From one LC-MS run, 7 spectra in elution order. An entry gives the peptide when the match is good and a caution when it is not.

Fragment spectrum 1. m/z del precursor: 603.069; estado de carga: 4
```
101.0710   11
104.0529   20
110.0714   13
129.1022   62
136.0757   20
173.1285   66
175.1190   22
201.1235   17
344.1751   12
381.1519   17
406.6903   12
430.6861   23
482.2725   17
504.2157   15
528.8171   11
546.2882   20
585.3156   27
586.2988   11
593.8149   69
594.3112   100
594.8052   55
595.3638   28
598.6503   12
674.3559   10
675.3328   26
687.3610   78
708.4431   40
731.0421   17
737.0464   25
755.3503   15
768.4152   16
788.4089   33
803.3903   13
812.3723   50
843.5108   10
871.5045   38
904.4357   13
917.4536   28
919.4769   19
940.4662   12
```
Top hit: TVENKPYREKFITQEEIER
Est. probability: 90%
Also possible: nothing close
What each peak is: immonium Q = 101.0710; immonium Y = 136.0757; a2 = 173.1285; y1 = 175.1190; b2 = 201.1235; y4 = 546.2882; y5 = 675.3328; y17+++ = 737.0464; y6 = 803.3903; y7 = 904.4357; y14++ = 919.4769

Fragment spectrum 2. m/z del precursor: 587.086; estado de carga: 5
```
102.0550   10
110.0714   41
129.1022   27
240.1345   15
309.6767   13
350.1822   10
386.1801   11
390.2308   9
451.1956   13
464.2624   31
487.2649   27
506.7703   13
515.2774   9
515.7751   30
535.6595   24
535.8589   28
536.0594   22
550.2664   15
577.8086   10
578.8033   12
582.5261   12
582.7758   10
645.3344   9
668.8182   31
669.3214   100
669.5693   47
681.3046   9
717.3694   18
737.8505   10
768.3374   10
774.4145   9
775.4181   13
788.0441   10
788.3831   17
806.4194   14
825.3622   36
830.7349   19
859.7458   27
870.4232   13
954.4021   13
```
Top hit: ASVPSGASTGEHEAWELRDGDAKRYGGK
Est. probability: 60%
Also possible: something else, 40%
What each peak is: immonium E = 102.0550; immonium H = 110.0714; y1-H2O = 129.1022; b3-H2O = 240.1345; y7++ = 390.2308; y25^5 = 535.6595; y25^5 13C = 535.8589; y25^5 13C2 = 536.0594; y21+++ = 788.0441; y21+++ 13C = 788.3831; y23+++ = 830.7349; y24+++ = 859.7458

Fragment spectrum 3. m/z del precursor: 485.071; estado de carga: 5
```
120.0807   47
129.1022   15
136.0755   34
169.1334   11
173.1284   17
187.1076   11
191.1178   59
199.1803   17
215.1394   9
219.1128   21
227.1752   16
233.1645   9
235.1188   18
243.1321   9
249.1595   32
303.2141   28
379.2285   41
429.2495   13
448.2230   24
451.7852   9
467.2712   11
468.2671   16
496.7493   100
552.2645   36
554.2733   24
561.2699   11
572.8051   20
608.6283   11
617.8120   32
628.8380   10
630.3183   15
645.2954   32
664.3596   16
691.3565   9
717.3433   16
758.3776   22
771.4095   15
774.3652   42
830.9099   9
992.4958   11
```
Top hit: KAVQGPVTVDVAASYLQKHPNAK
Est. probability: 60%
Also possible: something else, 40%
What each peak is: y1-H2O = 129.1022; immonium Y = 136.0755; y4 = 429.2495; y8++ = 468.2671; y11++ = 628.8380; y12++ = 664.3596; y14++ = 771.4095

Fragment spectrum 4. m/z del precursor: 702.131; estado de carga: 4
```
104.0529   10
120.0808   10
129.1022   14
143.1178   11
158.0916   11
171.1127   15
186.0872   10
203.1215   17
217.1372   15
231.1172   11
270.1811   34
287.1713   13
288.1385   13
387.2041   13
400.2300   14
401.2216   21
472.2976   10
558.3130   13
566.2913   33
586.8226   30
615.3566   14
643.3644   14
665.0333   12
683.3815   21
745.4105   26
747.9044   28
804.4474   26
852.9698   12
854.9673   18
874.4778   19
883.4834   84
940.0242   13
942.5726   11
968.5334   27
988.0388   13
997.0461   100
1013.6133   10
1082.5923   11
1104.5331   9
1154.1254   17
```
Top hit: NASFQIEKGEIVGFLGPNGAGKTTTLR
Est. probability: 60%
Also possible: something else, 40%
What each peak is: immonium F = 120.0808; a2 = 158.0916; b2 = 186.0872; y5-H2O++ = 287.1713; y11++ = 558.3130; y12++ = 586.8226; y13++ = 643.3644; y15++ = 745.4105; b10 = 1104.5331

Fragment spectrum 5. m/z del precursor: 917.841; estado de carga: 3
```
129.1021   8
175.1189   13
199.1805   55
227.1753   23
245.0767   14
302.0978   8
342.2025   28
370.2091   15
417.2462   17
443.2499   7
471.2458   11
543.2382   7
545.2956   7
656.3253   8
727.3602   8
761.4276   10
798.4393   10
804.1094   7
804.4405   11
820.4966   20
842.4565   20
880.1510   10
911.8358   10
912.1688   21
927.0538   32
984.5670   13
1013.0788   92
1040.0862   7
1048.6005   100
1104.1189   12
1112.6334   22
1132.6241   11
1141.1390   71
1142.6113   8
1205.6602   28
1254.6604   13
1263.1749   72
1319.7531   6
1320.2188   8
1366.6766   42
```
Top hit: LLDEGQAGDNVGLLLRGLKKEDIER
Est. probability: 90%
Also possible: nothing close
What each peak is: y1 = 175.1189; a2 = 199.1805; b2 = 227.1753; int DE = 245.0767; int DEG = 302.0978; b3 = 342.2025; y3 = 417.2462; a4 = 443.2499; b4 = 471.2458; b6 = 656.3253; b7 = 727.3602; y22+++ = 804.1094; y22+++ 13C = 804.4405; y14++ = 820.4966; y24+++ = 880.1510; precursor-H2O+++ = 911.8358; precursor-NH3+++ = 912.1688; y16++ = 927.0538; y17++ = 984.5670; y18++ = 1013.0788; y19-NH3++ = 1040.0862; y19++ = 1048.6005; y20-NH3++ = 1104.1189; y20++ = 1112.6334; y21-NH3++ = 1132.6241; y21++ = 1141.1390; y22++ = 1205.6602; y23-NH3++ = 1254.6604; y23++ = 1263.1749

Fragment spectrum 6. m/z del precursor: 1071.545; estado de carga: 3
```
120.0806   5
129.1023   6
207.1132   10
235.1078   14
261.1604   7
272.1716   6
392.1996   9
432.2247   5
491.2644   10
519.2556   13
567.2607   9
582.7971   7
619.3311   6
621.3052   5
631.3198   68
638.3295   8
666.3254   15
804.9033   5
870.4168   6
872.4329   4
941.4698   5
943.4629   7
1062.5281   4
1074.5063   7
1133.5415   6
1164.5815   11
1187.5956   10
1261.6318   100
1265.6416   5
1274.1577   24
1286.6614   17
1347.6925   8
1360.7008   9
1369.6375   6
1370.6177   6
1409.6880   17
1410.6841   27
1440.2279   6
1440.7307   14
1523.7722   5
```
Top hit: AYVGGAFPSACGKTNLAMLVPPASYREAGWK
Est. probability: 90%
Also possible: nothing close
What each peak is: immonium F = 120.0806; y1-H2O = 129.1023; a2 = 207.1132; b2 = 235.1078; a6 = 491.2644; b6 = 519.2556; y10++ = 582.7971; y11++ = 631.3198; a7 = 638.3295; b7 = 666.3254; b17++ = 804.9033; b18++ = 870.4168; y10 = 1164.5815; y11 = 1261.6318; y24-NH3++ = 1265.6416; y24++ = 1274.1577; y25++ = 1347.6925; y12 = 1360.7008; y28++ = 1440.2279; b29++ = 1440.7307

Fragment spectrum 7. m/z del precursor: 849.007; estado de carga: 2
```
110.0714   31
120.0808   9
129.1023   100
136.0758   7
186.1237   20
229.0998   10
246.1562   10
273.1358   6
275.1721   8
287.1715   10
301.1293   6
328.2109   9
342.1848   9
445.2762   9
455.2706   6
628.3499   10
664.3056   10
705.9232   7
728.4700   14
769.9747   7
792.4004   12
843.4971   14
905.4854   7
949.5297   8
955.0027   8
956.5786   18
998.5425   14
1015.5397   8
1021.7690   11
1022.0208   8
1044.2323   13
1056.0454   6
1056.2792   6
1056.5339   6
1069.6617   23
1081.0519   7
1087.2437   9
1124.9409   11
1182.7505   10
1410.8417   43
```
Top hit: TGKPMILLDGLLGIGAK
Est. probability: 99%
Also possible: nothing close
What each peak is: y1-H2O = 129.1023; y3 = 275.1721; b3 = 287.1715; int PMI = 342.1848; y5 = 445.2762; int PMIL = 455.2706; b6 = 628.3499; y14++ = 705.9232; y8 = 728.4700; y15++ = 769.9747; y9 = 843.4971; y10 = 956.5786; y11 = 1069.6617; y12 = 1182.7505; y14 = 1410.8417

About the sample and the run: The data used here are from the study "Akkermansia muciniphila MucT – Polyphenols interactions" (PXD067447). The biological material was derived from Akkermansia muciniphila ATCC BAA-835. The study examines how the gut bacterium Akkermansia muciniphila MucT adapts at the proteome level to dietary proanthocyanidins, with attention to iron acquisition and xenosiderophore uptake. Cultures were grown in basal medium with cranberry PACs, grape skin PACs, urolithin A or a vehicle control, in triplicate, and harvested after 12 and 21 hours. Recorded for this sample: strain: MucT (ATCC BAA-835); material: cells; medium: basal medium; treatment: vehicle control; time: 21 h. Enzyme used for proteolysis: trypsin. Mass spectrometer: Orbitrap Exploris 480. Fragmentation method: HCD.